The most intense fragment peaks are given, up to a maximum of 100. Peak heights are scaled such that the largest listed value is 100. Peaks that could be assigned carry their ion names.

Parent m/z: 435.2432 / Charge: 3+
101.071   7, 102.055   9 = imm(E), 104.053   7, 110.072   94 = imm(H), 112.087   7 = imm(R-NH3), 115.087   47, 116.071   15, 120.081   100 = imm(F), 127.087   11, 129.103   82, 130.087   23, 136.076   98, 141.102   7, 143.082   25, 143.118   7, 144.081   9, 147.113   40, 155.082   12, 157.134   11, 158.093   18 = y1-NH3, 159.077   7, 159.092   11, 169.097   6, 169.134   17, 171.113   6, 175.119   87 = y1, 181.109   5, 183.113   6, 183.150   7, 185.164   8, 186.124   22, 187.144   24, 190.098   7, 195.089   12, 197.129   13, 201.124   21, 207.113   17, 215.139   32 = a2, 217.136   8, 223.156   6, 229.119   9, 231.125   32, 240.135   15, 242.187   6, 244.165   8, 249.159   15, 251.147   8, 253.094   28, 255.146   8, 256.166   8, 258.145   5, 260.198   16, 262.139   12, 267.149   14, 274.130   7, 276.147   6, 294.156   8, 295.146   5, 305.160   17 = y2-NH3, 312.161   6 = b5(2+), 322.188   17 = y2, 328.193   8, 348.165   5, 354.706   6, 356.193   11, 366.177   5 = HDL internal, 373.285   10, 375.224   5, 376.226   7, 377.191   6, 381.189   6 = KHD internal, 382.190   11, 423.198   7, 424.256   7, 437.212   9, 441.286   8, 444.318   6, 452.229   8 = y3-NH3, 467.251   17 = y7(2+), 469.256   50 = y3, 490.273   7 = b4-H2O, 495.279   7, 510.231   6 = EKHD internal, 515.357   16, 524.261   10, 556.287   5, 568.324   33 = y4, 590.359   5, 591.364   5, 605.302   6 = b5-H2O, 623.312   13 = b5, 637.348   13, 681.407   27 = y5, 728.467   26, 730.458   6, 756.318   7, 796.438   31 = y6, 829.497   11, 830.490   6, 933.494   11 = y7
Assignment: LEKHDLVFFR
Confidence: 0.99
Modified residues: none | Chemical formula: C62H94N16O15 | Theoretical neutral mass: 1302.7085 Da | Intensity explained: 37% | Bonds covered: 7 of 9 | Protein match: Clathrin heavy chain (NCU02510, Q7SHV2) | Protein positions: 1507-1516 | Species: Neurospora crassa | Observed mass: 1302.708 Da

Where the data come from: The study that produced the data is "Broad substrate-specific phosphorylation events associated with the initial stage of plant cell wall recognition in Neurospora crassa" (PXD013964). Species: Neurospora crassa. Conditions of this sample: strain: FGSC 2489; genotype: wild type; medium: Vogel's salts, pre-grown on 2% sucrose; treatment: D-galacturonic acid + L-rhamnose; dose: 1 mM each; time: 2 minute. Protease used: trypsin. Spectra were acquired on Q Exactive.